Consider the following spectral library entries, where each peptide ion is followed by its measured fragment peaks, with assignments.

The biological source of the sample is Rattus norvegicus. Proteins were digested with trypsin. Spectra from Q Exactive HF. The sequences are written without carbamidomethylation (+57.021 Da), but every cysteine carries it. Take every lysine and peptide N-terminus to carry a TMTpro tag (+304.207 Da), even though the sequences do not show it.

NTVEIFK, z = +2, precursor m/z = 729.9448
110.071 = 14
120.081 = 6 <imm. F>
136.076 = 3
175.119 = 3
179.170 = 2
204.087 = 2
230.170 = 12
232.177 = 4
233.180 = 8
305.215 = 11 <whole tag>
323.225 = 11
348.257 = 2
388.288 = 4
391.263 = 2 <a1>
392.247 = 4
418.299 = 2
419.257 = 11 <b1>
440.283 = 3
451.320 = 22 <y1>
492.310 = 3 <a2>
505.330 = 2
520.305 = 12 <b2>
546.357 = 3
564.403 = 2
591.379 = 5 <a3>
598.389 = 19 <y2>
601.363 = 2 <b3-H2O>
619.373 = 13 <b3>
620.357 = 4
634.374 = 5
645.426 = 3
704.371 = 2
711.473 = 14 <y3>
720.423 = 3 <a4>
720.939 = 6 <prec-H2O 2+>
721.432 = 4 <prec-NH3 2+>
748.416 = 37 <b4>
767.426 = 2
795.459 = 2
797.461 = 3
822.504 = 2 <y4-H2O>
824.519 = 3
825.523 = 3
833.506 = 3 <a5>
840.515 = 15 <y4>
861.500 = 24 <b5>
939.583 = 6 <y5>
955.588 = 6
980.576 = 2 <a6>
1008.569 = 14 <b6>
1026.581 = 3
1040.632 = 7 <y6>
1067.570 = 2
1072.594 = 2
1154.675 = 6
1226.713 = 4
1229.721 = 4
1253.719 = 2
1280.731 = 11
1283.739 = 10
1297.745 = 67
1301.757 = 74
1458.882 = 100 <prec>
1668.814 = 2
Confidence: confident, 99%

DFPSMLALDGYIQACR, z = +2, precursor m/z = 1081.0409
110.071 = 2
120.081 = 5 <imm. F>
136.076 = 2 <imm. Y>
138.055 = 2
175.119 = 5 <y1>
204.087 = 2
230.170 = 4
233.180 = 3
305.215 = 4 <whole tag>
318.123 = 2 <y2-NH3>
323.225 = 3
348.257 = 2
406.188 = 3 <y3>
420.242 = 31 <b1>
451.320 = 6
508.342 = 5
534.246 = 3 <y4>
539.315 = 7 <a2>
567.310 = 14 <b2>
579.378 = 2
598.389 = 3
636.401 = 4
647.329 = 2 <y5>
664.364 = 2 <b3>
711.473 = 2
737.450 = 2
751.395 = 5 <b4>
840.516 = 2
854.440 = 2 <a5>
864.426 = 2 <b5-H2O>
867.414 = 69 <y7>
882.435 = 8 <b5>
953.525 = 2
968.581 = 3
982.442 = 7 <y8>
995.520 = 9 <b6>
1066.557 = 10 <b7>
1095.526 = 6 <y9>
1166.563 = 10 <y10>
1179.642 = 3 <b8>
1279.647 = 7 <y11>
1294.669 = 9 <b9>
1348.755 = 3
1351.689 = 3 <b10>
1410.687 = 4 <y12>
1447.818 = 2
1497.721 = 5 <y13>
1511.841 = 2
1514.754 = 2 <b11>
1594.773 = 26 <y14>
1724.827 = 2 <y15-NH3>
1741.841 = 28 <y15>
1760.963 = 2
1856.870 = 2
1860.030 = 2
1929.906 = 2
1982.917 = 4
1986.931 = 4
1988.100 = 2
2000.940 = 26
2004.953 = 22
2031.950 = 2
2143.066 = 6
2161.075 = 100 <prec>
Confidence: confident, 99%

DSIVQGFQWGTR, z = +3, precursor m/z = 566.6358
110.071 = 2
117.102 = 4
120.081 = 26 <imm. F>
158.092 = 4 <y1-NH3>
159.092 = 5 <imm. W>
165.102 = 2
168.077 = 2
175.119 = 11 <y1>
177.102 = 5 <internal-GF-CO>
186.087 = 3 <internal-QG>
205.097 = 2 <internal-GF>
228.134 = 5 <internal-VQ>
230.170 = 2
233.180 = 2
259.140 = 2 <y2-NH3>
276.134 = 4 <internal-FQ>
276.167 = 2 <y2>
287.150 = 2 <internal-QW-CO>
298.119 = 2
305.214 = 3 <whole tag>
315.145 = 2 <internal-QW>
316.129 = 2
316.162 = 3 <y3-NH3>
323.225 = 2
333.156 = 6 <internal-QGF>
333.188 = 15 <y3>
420.241 = 15 <b1>
443.204 = 2
444.187 = 3
451.320 = 7
479.279 = 6 <a2>
485.214 = 2
489.263 = 9 <b2-H2O>
502.241 = 5 <y4-NH3>
506.269 = 4
506.289 = 6
507.273 = 67 <b2>
519.267 = 26 <y4>
574.352 = 4
592.363 = 32 <a3>
602.347 = 11 <b3-H2O>
619.354 = 5
620.357 = 100 <b3>
629.316 = 6 <y5-H2O>
630.300 = 9 <y5-NH3>
647.326 = 19 <y5>
691.431 = 4 <a4>
719.426 = 34 <b4>
794.394 = 17 <y6>
834.389 = 3 <y7-NH3>
847.484 = 5 <b5>
851.416 = 78 <y7>
904.506 = 9 <b6>
945.421 = 2
961.464 = 13 <y8-H2O>
962.448 = 24 <y8-NH3>
971.549 = 6
974.558 = 2
975.563 = 4
979.474 = 47 <y8>
1034.632 = 4
1043.505 = 3
1078.543 = 7 <y9>
1131.685 = 54
Confidence: confident, 99%

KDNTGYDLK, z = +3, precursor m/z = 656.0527
110.071 = 9
136.076 = 4 <imm. Y>
175.119 = 4
230.170 = 14
232.177 = 4
233.180 = 9
305.214 = 10 <whole tag>
323.225 = 11
348.257 = 3
388.288 = 5
451.320 = 17 <y1>
564.404 = 18 <y2>
679.431 = 9 <y3>
692.407 = 4
696.422 = 4
806.449 = 3
842.494 = 5 <y4>
852.543 = 14 <b2>
899.516 = 8 <y5>
907.499 = 3
910.509 = 3
966.587 = 5 <b3>
1000.563 = 4 <y6>
1039.639 = 3 <a4>
1067.632 = 5 <b4>
1114.608 = 9 <y7>
1124.655 = 6 <b5>
1127.582 = 3
1130.591 = 4
1229.634 = 6 <y8>
1241.608 = 12
1245.621 = 14
1259.727 = 4 <a6>
1287.719 = 5 <b6>
1354.691 = 4
1358.703 = 5
1402.746 = 31 <b7>
1436.837 = 6
1500.797 = 5
1515.830 = 8 <b8>
1572.834 = 6
1579.857 = 7
1626.846 = 11
1632.870 = 5
1635.881 = 6
1642.868 = 10
1644.869 = 33
1649.889 = 5
1651.895 = 18
1653.900 = 12
1654.899 = 14
1661.935 = 7
1672.864 = 5
1733.969 = 7
1736.980 = 7
1773.982 = 3
1786.987 = 12
1790.998 = 17
1805.005 = 88
1809.017 = 100
1834.010 = 3
1836.011 = 5
1949.122 = 5
1966.143 = 78 <prec>
Confidence: confident, 99%